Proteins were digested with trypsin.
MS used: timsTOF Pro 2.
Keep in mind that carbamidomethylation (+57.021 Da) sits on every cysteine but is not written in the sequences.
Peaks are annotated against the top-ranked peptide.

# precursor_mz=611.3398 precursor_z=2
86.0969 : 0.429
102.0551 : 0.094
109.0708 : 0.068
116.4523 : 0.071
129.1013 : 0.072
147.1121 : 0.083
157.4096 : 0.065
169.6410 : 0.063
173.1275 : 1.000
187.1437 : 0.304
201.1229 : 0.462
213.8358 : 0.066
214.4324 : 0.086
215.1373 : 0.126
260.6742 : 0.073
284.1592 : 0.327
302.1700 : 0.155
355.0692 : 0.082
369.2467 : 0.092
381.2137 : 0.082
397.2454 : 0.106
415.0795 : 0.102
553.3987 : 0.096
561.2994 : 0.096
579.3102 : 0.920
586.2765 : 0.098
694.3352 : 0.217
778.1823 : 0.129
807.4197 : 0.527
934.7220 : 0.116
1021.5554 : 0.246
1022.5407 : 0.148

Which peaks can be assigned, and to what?
mz,ion
86.0969,L/I immonium
129.1013,y1-18
147.1121,y1
173.1275,a2
187.1437,LT-28 internal
201.1229,b2
215.1373,LT internal
284.1592,b3-18
302.1700,b3
381.2137,y3
397.2454,b4-18
561.2994,y5-18
579.3102,y5
694.3352,y6
807.4197,y7
1021.5554,y9

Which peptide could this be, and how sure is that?
SLTLLDPTYAK - near certain, 99%

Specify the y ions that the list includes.
y1, y3, y5, y6, y7 and y9.